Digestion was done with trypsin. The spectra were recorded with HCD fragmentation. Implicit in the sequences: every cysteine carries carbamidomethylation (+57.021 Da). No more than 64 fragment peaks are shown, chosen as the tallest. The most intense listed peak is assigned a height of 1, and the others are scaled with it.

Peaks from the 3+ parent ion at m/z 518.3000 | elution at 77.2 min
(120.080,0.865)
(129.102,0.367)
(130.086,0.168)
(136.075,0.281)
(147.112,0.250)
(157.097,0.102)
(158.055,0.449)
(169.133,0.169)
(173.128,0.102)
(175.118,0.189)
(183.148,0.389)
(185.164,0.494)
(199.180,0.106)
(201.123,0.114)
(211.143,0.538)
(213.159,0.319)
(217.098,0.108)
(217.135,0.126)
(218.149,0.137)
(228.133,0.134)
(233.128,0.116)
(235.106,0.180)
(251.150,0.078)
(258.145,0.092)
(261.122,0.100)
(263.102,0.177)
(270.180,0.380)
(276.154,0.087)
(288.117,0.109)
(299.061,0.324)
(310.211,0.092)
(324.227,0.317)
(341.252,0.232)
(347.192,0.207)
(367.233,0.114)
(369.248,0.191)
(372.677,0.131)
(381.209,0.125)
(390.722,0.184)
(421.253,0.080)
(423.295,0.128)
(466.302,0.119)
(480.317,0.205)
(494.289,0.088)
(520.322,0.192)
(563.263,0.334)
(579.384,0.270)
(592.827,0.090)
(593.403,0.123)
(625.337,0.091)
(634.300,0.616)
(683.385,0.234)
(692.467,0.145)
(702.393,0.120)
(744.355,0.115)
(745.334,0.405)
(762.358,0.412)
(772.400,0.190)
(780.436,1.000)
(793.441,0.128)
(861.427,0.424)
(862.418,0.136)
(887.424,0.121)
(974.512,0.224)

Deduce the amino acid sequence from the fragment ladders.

The 3+ precursor ion, m/z 518.3000, has neutral mass 1551.878 Da.

The y ions, taken from the C-terminus, build up from water plus a proton (19.018):
y1 147.112: +128.094 = K
y2 276.154: +129.042 = E
y3 347.192: +71.038 = A
y5 563.263: +216.071 = a gap that may be D + T, or E + S (this step gives no order)
y6 634.300: +71.037 = A
y7 762.358: +128.058 = Q
y8 861.427: +99.069 = V
y9 974.512: +113.085 = L/I
Whole peptide (MH+) minus the last y ion: 578.37 = an unread stretch

The b series is read from the N-terminus and starts from a proton (1.007):
b2 213.159: +212.152 = a gap that may be L/I + V (this step gives no order)
b3 270.180: +57.021 = G
b4 369.248: +99.068 = V
b5 466.302: +97.054 = P
b6 579.384: +113.082 = L/I
b7 692.467: +113.083 = L/I

Reading, N- to C-terminus: [212.152 Da]GVPLLVQA[216.071 Da]AEK (unresolved stretches are given as masses). Each L may be isoleucine.

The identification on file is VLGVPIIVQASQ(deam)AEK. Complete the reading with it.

Gap 212.152 -> VL (212.152)
Gap 216.071 -> SQ(deam) (216.075)
Calculated mass 1551.887 Da; observed 1551.878 Da.

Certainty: 99%
Marked peaks: 129.102 y1-H2O+, 130.086 y1-NH3+, 147.112 y1+, 185.164 a2+, 213.159 b2+, 258.145 y2-H2O+, 270.180 b3+, 276.154 y2+, 288.117 internal ASQ(deam), 310.211 internal VPI, 324.227 internal PII, 341.252 a4+, 347.192 y3+, 367.233 internal LGVP, 369.248 b4+, 372.677 y7-H2O++, 423.295 internal VPII, 466.302 b5+, 563.263 y5+, 579.384 b6+, 592.827 y11++, 634.300 y6+, 692.467 b7+, 744.355 y7-H2O+, 745.334 y7-NH3+, 762.358 y7+, 861.427 y8+, 974.512 y9+